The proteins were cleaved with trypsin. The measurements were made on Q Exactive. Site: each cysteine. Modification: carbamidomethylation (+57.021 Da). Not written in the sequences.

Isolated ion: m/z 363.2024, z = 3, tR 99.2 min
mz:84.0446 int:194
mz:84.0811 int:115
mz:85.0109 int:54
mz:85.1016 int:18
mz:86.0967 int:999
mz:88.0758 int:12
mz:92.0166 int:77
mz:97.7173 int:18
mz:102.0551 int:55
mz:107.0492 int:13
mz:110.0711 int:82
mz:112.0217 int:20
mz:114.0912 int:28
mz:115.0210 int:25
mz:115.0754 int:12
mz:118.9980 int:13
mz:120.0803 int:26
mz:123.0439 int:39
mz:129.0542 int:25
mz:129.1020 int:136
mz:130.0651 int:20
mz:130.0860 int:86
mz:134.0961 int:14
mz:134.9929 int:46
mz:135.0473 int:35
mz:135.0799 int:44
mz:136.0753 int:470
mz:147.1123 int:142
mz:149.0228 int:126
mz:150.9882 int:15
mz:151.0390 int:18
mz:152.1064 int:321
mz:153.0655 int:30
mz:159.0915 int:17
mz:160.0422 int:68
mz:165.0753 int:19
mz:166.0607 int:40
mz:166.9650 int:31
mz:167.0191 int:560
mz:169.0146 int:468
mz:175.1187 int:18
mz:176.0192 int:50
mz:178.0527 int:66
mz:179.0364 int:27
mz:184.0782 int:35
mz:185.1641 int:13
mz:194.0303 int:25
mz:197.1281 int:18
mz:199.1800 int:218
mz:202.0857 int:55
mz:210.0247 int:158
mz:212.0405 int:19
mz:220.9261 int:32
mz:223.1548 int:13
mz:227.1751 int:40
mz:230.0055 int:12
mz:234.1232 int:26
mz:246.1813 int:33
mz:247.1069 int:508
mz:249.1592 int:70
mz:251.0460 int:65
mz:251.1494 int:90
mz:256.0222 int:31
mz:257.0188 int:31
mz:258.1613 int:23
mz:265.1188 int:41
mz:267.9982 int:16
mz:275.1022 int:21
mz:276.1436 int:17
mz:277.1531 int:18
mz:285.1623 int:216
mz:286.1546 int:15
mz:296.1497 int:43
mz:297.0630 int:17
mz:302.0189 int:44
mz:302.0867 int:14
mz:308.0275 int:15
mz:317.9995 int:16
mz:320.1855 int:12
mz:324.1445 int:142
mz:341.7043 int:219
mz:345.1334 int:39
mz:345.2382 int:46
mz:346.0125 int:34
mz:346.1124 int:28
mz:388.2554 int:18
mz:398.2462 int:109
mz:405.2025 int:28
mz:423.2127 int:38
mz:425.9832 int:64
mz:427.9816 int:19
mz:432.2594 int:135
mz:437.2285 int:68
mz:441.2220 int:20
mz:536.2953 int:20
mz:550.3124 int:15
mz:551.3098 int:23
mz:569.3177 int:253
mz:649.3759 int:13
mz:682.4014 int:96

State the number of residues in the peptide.
Peptide length = 8 residues.

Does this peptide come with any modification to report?
No, nothing to report.

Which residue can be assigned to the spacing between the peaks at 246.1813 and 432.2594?
Gap 186.0781: tryptophan (W), residue mass 186.0793.

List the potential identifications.
#1 EYIIHWVK | 99%

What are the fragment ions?
86.0967 imm. L/I, 136.0753 imm. Y, 569.3177 y4, 341.7043 y5^2, 285.1623 y4^2, 84.0446 imm. E-18, 147.1123 y1, 129.1020 y1-18, 432.2594 y3, 84.0811 imm. K-17, 398.2462 y6^2, 682.4014 y5, 130.0860 y1-17, 110.0711 imm. H, 437.2285 internal IHW, 102.0551 a1, 265.1188 a2, 423.2127 internal HWV, 246.1813 y2, 551.3098 y4-18, 275.1022 b2-18, 536.2953 internal IHWV, 159.0915 imm. W, 550.3124 internal IIHW, 320.1855 y7^3